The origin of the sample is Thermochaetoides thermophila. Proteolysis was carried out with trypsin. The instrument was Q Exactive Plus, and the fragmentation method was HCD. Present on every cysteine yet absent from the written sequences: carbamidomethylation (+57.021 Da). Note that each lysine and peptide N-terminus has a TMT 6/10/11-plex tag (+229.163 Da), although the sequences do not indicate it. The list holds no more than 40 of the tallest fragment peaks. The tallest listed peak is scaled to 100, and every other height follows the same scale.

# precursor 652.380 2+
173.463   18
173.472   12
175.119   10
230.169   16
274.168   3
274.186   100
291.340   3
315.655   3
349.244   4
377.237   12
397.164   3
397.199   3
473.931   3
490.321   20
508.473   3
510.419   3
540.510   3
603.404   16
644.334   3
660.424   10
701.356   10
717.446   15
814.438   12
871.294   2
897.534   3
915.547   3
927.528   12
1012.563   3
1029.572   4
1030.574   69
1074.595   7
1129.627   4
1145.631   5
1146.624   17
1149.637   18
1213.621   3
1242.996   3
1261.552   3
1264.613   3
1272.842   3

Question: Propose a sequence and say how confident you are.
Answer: FLLGGPTDVR
How sure: 99%
Could also be: -

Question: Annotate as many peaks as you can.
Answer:
274.186: y2
1030.574: b8
490.321: b2
230.169: cleaved tag
603.404: b3
717.446: b5
814.438: y8
377.237: b1
927.528: y9
701.356: y7
660.424: b4
175.119: y1
349.244: a1
915.547: b7
1012.563: b8-H2O
644.334: y6
897.534: b7-H2O

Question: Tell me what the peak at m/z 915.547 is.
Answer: m/z 915.547 is identified as b7, representing the first 7 residues (FLLGGPT), charge 1+.

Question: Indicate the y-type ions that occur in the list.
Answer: y1, y2, y6, y7, y8 and y9.

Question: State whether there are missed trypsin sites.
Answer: There are none.

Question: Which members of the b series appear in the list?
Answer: b1, b2, b3, b4, b5, b7 and b8.